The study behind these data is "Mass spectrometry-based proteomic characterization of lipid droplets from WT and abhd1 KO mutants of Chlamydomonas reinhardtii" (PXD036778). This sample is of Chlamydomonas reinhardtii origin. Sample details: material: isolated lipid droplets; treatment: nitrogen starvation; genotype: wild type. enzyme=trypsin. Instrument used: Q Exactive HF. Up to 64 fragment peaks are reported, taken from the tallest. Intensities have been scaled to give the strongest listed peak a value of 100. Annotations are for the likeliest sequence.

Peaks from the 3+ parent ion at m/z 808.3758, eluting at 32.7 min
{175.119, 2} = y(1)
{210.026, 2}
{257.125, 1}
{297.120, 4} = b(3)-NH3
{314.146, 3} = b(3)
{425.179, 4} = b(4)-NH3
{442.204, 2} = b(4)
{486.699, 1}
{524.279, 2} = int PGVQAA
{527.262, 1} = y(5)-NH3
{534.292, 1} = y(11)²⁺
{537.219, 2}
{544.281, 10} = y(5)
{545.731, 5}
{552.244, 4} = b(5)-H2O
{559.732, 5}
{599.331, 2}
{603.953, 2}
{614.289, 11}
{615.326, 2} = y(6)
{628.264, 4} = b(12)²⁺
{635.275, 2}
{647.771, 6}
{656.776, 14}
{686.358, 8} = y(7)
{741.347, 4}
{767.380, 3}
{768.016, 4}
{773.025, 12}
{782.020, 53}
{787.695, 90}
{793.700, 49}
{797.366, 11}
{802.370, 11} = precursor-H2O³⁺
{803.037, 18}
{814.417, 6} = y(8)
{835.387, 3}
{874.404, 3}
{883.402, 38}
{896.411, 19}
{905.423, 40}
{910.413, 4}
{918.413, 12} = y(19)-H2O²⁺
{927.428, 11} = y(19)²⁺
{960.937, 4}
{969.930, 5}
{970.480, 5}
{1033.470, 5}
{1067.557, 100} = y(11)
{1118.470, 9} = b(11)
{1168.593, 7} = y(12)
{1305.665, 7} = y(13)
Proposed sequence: QGQQQPAAAAEHTPGVQAAPTGNR and a calcium ion in place of two protons (+37.947 Da), position not fixed by the fragments, probability 0.40 or anything else, probability 0.60